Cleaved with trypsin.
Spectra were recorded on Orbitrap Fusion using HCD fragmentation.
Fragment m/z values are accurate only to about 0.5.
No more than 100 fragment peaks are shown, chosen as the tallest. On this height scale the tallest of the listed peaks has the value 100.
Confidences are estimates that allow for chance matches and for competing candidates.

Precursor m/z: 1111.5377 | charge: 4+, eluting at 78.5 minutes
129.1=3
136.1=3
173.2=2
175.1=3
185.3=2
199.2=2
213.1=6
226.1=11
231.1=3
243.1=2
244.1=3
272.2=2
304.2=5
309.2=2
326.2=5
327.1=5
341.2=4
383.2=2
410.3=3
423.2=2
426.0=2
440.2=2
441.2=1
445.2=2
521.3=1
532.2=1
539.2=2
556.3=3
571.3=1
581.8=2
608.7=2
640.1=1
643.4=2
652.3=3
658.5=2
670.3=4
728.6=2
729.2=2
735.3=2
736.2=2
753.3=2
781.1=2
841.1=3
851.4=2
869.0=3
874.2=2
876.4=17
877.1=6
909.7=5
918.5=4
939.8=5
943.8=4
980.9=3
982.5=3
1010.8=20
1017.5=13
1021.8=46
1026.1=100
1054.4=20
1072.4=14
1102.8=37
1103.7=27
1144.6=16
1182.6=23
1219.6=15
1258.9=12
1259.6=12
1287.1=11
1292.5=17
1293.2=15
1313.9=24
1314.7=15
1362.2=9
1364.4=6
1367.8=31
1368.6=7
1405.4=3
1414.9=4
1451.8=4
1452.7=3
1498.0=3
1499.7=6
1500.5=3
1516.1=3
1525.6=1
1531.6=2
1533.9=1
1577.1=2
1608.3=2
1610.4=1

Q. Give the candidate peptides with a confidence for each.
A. ETLPQTTQNTDGQSNTTPTSHPSPSEYVEVLQSLSRVEER [0.99]

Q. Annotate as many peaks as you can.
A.
  136.1 immonium Y
  175.1 y1
  213.1 b2-H2O
  231.1 b2
  304.2 y2
  326.2 b3-H2O
  423.2 b4-H2O
  652.3 b6-H2O
  876.4 y23 3+
  918.5 y15 2+
  1010.8 y27 3+ or y17 2+
  1054.4 y18 2+
  1072.4 y29 3+
  1102.8 y19 2+
  1144.6 y31 3+
  1182.6 y32 3+
  1258.9 y34 3+
  1292.5 y35 3+
  1313.9 y23 2+
  1364.4 y24 2+

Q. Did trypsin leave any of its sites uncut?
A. Missed cleavages: 1; C-terminal to R36.

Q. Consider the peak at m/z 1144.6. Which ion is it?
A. m/z 1144.6, ion y31 3+, the last 31 residues (TDGQSNTTPTSHPSPSEYVEVLQSLSRVEER), charge 3+.

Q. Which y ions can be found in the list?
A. y1, y2, y15, y18, y19, y23, y24, y29, y31, y32, y34 and y35.

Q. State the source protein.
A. Large proline-rich protein bag6-A (Bag6-a, Q9YHD3), residues 213 to 252; number of other genes with the same peptide: 3.